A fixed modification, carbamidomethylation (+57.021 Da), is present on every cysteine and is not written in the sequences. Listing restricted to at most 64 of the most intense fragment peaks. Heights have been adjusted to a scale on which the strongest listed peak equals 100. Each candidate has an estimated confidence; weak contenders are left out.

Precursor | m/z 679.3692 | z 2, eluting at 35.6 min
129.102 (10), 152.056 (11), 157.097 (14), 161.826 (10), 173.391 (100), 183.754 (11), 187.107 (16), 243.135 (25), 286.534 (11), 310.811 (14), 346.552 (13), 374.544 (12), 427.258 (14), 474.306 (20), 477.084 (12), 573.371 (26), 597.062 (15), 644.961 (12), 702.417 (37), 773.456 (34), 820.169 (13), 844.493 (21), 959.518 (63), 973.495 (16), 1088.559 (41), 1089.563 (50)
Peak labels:
- 129.102: a2
- 157.097: b2
- 187.107: VS internal
- 243.135: LE internal
- 474.306: y4
- 573.371: y5
- 702.417: y6
- 773.456: y7
- 844.493: y8
- 959.518: y9
- 1088.559: y10
- 1089.563: y10 13C
Best match: GVLEDAAQ[Deamidated]VSVLR [firm]
Intensity explained: 58%
Bonds covered: 8 of 12
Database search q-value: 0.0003
Organism: Ferrimicrobium acidiphilum
Neutral mass: 1356.724 Da
Residues whose order the peaks leave open: G1-V2, S10-R13

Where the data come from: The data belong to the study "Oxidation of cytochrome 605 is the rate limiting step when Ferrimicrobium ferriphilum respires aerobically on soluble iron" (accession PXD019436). The sample was sourced from Ferrimicrobium acidiphilum DSM 19497. The sample: run type: fraction series; strain: DSM 19497; material: cells; fraction: basic reverse phase fraction 08. Proteins were subjected to digestion with trypsin. Instrument: Orbitrap Fusion; fragmentation: HCD.